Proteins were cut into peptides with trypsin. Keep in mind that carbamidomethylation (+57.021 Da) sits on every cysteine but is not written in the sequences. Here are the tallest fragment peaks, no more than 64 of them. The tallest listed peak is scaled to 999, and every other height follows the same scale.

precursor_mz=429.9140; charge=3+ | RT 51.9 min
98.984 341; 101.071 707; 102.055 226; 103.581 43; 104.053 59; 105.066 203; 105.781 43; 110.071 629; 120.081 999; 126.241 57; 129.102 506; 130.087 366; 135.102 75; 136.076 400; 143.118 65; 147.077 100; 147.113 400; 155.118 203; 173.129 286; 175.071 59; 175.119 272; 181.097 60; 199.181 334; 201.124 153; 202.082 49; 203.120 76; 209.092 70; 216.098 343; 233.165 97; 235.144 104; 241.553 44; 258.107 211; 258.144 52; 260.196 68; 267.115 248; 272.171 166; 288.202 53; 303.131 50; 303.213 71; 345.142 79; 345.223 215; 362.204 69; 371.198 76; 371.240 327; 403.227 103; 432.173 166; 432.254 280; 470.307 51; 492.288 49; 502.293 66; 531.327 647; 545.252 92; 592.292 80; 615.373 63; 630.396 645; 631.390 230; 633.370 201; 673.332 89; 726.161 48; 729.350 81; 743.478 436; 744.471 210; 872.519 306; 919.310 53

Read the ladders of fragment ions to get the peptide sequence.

Precursor m/z = 429.9140, charge = 3+, neutral mass = 1286.720 Da.

y series read C-terminus first; origin at water plus a proton (19.018):
y1 147.113: +128.095 = K
y2 303.213: +156.100 = R
y3 432.254: +129.041 = E
y4 531.327: +99.073 = V
y5 630.396: +99.069 = V
y6 743.478: +113.082 = L/I
y7 872.519: +129.041 = E
Last y ion to whole peptide (MH+): 415.21 = an unassigned stretch

With a proton (1.007) as the starting point, the b ladder from the N-terminus reads:
b2 201.124: +200.117 = maybe L/I + S, or T + V; order not shown
b? 545.252: +344.128 = an unassigned stretch

b 201.124 plus y 872.519 differs from the neutral mass plus two protons by 215.09 = maybe N + T, or Q + S; order not shown

What the steps support is <gap 200.117><gap 215.09>ELVVERK; they leave the rest open. Each L may be isoleucine.

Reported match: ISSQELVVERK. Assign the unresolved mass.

- IS: calculated 200.116, observed 200.117
- SQ: calculated 215.091, observed 215.09
The whole peptide comes to 1286.719 Da, against 1286.720 measured.

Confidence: 99%
Identified fragments: 101.071: imm(Q), 102.055: imm(E), 129.102: y1-H2O, 130.087: y1-NH3, 147.113: y1, 173.129: a2, 201.124: b2, 303.131: SSQ internal, 303.213: y2, 345.142: SQE internal, 432.173: SSQE internal, 432.254: y3, 492.288: y8-NH3²⁺, 531.327: y4, 545.252: b5, 630.396: y5, 743.478: y6, 872.519: y7